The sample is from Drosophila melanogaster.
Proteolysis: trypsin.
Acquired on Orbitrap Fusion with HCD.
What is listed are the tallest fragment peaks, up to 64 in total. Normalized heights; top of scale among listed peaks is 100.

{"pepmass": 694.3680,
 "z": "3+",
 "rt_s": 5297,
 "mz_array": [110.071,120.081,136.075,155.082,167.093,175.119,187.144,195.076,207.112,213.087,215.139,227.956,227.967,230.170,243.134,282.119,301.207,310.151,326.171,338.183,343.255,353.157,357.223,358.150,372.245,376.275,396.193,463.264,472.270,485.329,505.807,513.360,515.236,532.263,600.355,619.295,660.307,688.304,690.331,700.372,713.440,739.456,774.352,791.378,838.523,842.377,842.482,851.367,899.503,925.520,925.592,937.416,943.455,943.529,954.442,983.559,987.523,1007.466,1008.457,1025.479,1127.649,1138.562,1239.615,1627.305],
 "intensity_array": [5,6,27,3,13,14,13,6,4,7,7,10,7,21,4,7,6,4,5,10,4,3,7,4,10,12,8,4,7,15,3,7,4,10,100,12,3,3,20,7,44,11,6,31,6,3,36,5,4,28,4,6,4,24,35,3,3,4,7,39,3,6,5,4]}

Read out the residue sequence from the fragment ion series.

Precursor m/z 694.3680, charge 3+, neutral mass 2080.082 Da.

Starting from water plus a proton (19.018), the y series reads from the C-terminus:
y1 175.119: +156.101 = R
y2 338.183: +163.064 = Y
y3 532.263: +194.080 = H(+57.02)
y4 619.295: +87.032 = S
y5 690.331: +71.036 = A
y6 791.378: +101.047 = T
y7 954.442: +163.064 = Y
y8 1025.479: +71.037 = A
y9 1138.562: +113.083 = L/I
y10 1239.615: +101.053 = T
Step from the final y ion to the whole peptide (MH+): 841.47 = an unassigned stretch

Reading the b ions from the N-terminus, with a proton (1.007) as the start:
b1 301.207: +300.200 = A with the terminal +229.16
b2 372.245: +71.038 = A
b3 485.329: +113.084 = L/I
b4 600.355: +115.026 = D
b5 713.440: +113.085 = L/I
b6 842.482: +129.042 = E
b7 943.529: +101.047 = T
b9 1127.649: +184.120 = a gap, perhaps A + L/I

Peptide: (tmt)-AALDLETLAYTASH(cam)YR | calculated mass: 2080.079 Da. The steps do not tell L from I, so the letters chosen there are not shown by the ladders.

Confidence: probable
Ion assignments: 175.12 y1 | 338.18 y2 | 532.26 y3 | 619.30 y4 | 310.15 y4++ | 690.33 y5 | 791.38 y6 | 396.19 y6++ | 954.44 y7 | 1025.48 y8 | 1138.56 y9 | 1239.62 y10 | 301.21 b1 | 372.25 b2 | 485.33 b3 | 600.36 b4 | 713.44 b5 | 842.48 b6 | 943.53 b7 | 1127.65 b9 | 515.24 y3-NH3 | 774.35 y6-NH3 | 937.42 y7-NH3 | 1007.47 y8-H2O | 1008.46 y8-NH3 | 925.52 b7-H2O | 187.14 TL-CO internal | 215.14 TL internal | 243.13 LE internal | 282.12 SH(cam) internal | 353.16 ASH(cam) internal | 358.15 H(cam)Y internal | 110.07 imm(H) | 136.08 imm(Y) | 230.17 cleaved tag